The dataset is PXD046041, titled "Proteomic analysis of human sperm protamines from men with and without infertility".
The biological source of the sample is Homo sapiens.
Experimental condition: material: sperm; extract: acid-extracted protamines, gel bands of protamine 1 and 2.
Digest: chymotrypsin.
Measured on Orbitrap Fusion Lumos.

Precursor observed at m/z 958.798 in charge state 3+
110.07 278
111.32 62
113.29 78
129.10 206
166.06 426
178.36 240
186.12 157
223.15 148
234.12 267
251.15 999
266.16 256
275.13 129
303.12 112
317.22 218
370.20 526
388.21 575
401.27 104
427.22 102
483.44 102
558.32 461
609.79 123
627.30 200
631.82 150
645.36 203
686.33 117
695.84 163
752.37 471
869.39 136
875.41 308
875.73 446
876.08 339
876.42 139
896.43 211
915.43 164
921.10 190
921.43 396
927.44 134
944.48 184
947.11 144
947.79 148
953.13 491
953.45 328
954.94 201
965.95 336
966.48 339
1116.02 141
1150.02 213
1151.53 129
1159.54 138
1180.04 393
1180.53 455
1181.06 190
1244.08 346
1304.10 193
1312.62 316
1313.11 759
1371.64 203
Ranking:
1. IHHKGGQAHHGTQNPSQDQGNSPSGKGL: fairly high, 90%
Mods: none
Backbone bonds with an ion: 11 of 27
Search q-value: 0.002
Precursor neutral mass: 2873.372 Da
Termini: one end was not made by the enzyme
Residues the ladder does not order: G6-H9, H10-N14, P15-D18, Q19-N21, P23-G25, K26-L28
Interpreted peaks: y3 at 317.22; y6 at 558.32; y7 at 645.36; y10 at 944.48; y14 at 1371.64; y14(2+) at 686.33; y19(2+) at 954.94; y23(2+) at 1151.53; y24(2+) at 1180.04; y25(2+) at 1244.08; y26(2+) at 1312.62; y26(3+) at 875.41; y27(3+) at 921.10; b2 at 251.15; b3 at 388.21; b14(2+) at 752.37; b18(2+) at 965.95; y10-NH3 at 927.44; y26-NH3(2+) at 1304.10; b22-H2O(2+) at 1150.02; a2 at 223.15; int KG at 186.12; int HK at 266.16; int HH at 275.13; Imm-H at 110.07; y27(3+)+i at 921.43; y26(2+)+i at 1313.11